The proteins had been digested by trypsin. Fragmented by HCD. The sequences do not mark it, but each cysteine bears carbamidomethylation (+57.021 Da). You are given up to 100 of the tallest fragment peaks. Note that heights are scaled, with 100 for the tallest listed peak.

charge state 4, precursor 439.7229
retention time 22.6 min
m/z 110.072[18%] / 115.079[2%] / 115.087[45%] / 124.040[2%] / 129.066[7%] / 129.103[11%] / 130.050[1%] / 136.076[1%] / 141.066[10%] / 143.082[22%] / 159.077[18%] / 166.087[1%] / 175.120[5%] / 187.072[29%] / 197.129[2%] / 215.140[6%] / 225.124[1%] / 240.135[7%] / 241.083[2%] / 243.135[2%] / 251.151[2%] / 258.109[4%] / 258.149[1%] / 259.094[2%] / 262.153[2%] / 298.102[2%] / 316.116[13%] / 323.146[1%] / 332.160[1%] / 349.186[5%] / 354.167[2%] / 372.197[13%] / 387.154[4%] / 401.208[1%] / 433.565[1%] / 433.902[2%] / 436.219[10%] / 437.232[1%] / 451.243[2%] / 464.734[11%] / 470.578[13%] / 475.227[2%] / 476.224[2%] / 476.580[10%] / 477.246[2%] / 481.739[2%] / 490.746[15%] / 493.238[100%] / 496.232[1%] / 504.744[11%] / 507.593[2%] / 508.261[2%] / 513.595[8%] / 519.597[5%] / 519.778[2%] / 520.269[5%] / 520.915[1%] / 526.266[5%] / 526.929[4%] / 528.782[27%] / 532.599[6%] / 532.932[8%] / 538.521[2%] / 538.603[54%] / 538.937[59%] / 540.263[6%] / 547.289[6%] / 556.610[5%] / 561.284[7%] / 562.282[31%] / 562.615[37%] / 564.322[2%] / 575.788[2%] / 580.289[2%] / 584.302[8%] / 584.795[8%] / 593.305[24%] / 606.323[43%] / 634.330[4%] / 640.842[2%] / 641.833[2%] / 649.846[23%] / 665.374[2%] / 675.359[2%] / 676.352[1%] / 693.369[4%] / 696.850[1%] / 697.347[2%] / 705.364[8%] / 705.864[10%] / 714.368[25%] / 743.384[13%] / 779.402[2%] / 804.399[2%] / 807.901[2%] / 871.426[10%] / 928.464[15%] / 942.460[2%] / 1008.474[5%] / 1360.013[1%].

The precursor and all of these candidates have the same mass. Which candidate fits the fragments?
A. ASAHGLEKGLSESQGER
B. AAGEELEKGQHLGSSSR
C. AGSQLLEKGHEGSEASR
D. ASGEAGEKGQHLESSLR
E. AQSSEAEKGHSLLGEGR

B, that is, AAGEELEKGQHLGSSSR. Matched b and y ions by option: 4 for A, 20 for B, 6 for C, 3 for D and 3 for E.

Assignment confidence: high
Labelled peaks: 175.120 -> y1, 262.153 -> y2, 349.186 -> y3, 436.219 -> y4, 493.238 -> y5, 606.323 -> y6, 743.384 -> y7, 372.197 -> y7(2+), 928.464 -> y9, 464.734 -> y9(2+), 528.782 -> y10(2+), 593.305 -> y11(2+), 649.846 -> y12(2+), 433.565 -> y12(3+), 714.368 -> y13(2+), 476.580 -> y13(3+), 519.597 -> y14(3+), 538.603 -> y15(3+), 562.282 -> y16(3+), 143.082 -> b2, 332.160 -> y3-17, 475.227 -> y5-18, 519.778 -> y10-18(2+), 520.269 -> y10-17(2+), 584.302 -> y11-18(2+), 584.795 -> y11-17(2+), 640.842 -> y12-18(2+), 705.364 -> y13-18(2+), 115.087 -> a2, 129.066 -> internal AG, 159.077 -> internal GE-28, 187.072 -> internal GE, 215.140 -> internal EL-28, 225.124 -> internal EL-18, 241.083 -> internal EE-18, 243.135 -> internal EL, 251.151 -> internal HL, 258.109 -> internal AGE, 259.094 -> internal EE, 298.102 -> internal GEE-18, 316.116 -> internal GEE, 323.146 -> internal GQH, 387.154 -> internal AGEE, 451.243 -> internal KGQH, 110.072 -> imm. H, 433.902 -> y12(3+) M+1, 538.937 -> y15(3+) M+1, 562.615 -> y16(3+) M+1, 705.864 -> y13-18(2+) M+1